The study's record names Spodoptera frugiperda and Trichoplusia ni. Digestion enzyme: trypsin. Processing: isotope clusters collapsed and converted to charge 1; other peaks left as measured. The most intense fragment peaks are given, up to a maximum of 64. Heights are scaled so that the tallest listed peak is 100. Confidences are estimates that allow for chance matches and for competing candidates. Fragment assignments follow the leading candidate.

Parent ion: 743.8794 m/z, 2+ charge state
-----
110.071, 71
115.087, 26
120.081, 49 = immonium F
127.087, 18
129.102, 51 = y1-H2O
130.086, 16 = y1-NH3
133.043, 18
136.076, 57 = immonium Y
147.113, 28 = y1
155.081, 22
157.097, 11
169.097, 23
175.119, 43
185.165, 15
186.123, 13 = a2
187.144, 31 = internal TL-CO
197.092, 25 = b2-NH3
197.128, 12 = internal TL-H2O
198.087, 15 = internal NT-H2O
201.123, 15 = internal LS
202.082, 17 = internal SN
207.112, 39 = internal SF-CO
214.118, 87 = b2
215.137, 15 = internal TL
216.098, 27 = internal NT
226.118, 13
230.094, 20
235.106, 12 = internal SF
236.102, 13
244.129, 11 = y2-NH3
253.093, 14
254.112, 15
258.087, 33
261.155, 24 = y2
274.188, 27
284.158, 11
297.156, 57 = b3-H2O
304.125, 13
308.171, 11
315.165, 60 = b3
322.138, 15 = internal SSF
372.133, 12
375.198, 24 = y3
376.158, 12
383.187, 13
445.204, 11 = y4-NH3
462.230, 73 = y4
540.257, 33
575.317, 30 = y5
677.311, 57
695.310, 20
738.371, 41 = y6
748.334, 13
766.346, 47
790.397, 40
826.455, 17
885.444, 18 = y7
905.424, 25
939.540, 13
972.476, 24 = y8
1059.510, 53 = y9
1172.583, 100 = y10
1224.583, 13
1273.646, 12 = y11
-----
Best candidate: VNTLSSFYLSNNK
Certainty: 0.99
Modified residues: none; Mass error: -1.4 ppm; Bonds covered: 11 of 12